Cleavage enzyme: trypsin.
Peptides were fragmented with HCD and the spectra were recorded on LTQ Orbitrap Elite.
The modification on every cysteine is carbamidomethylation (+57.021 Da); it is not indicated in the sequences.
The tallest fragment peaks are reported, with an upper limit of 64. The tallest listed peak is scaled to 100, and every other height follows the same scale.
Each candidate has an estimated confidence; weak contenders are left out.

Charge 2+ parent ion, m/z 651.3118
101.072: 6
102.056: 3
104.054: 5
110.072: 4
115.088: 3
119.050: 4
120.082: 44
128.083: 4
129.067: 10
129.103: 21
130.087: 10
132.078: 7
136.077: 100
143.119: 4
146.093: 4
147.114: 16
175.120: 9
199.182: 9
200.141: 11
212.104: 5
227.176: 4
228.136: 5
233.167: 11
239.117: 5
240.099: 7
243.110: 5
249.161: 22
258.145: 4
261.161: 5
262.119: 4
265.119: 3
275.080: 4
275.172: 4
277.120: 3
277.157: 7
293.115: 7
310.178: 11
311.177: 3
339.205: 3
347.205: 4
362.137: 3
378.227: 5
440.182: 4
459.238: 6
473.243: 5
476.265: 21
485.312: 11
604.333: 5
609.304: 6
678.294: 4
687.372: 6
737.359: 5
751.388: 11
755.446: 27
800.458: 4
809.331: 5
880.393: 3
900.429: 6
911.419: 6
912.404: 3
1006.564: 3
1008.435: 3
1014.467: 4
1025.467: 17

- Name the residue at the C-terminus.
  Arginine [R].

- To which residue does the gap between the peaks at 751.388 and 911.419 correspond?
  The step is 160.031; cysteine (C) with carbamidomethylation has residue mass 160.031 and matches it.

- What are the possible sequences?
  YLNCFQPGFR
Estimated probability: 99%

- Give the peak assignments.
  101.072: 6 imm(Q)
102.056: 3 none
104.054: 5 none
110.072: 4 none
115.088: 3 none
119.050: 4 none
120.082: 44 imm(F)
128.083: 4 none
129.067: 10 none
129.103: 21 none
130.087: 10 none
132.078: 7 none
136.077: 100 imm(Y)
143.119: 4 none
146.093: 4 none
147.114: 16 none
175.120: 9 y1
199.182: 9 none
200.141: 11 LN-CO internal
212.104: 5 none
227.176: 4 none
228.136: 5 LN internal
233.167: 11 none
239.117: 5 none
240.099: 7 none
243.110: 5 none
249.161: 22 a2
258.145: 4 none
261.161: 5 none
262.119: 4 none
265.119: 3 none
275.080: 4 NC internal
275.172: 4 none
277.120: 3 none
277.157: 7 b2
293.115: 7 none
310.178: 11 none
311.177: 3 none
339.205: 3 none
347.205: 4 none
362.137: 3 none
378.227: 5 none
440.182: 4 none
459.238: 6 y4-NH3
473.243: 5 none
476.265: 21 y4
485.312: 11 none
604.333: 5 none
609.304: 6 none
678.294: 4 none
687.372: 6 none
737.359: 5 none
751.388: 11 y6
755.446: 27 none
800.458: 4 none
809.331: 5 b6-NH3
880.393: 3 none
900.429: 6 none
911.419: 6 y7
912.404: 3 none
1006.564: 3 none
1008.435: 3 y8-NH3
1014.467: 4 none
1025.467: 17 y8
Looks chimeric with: AAFNYQFDATR (2+), giving 347.21 y3; 609.30 y5; 737.36 y6; 900.43 y7; 1014.47 y8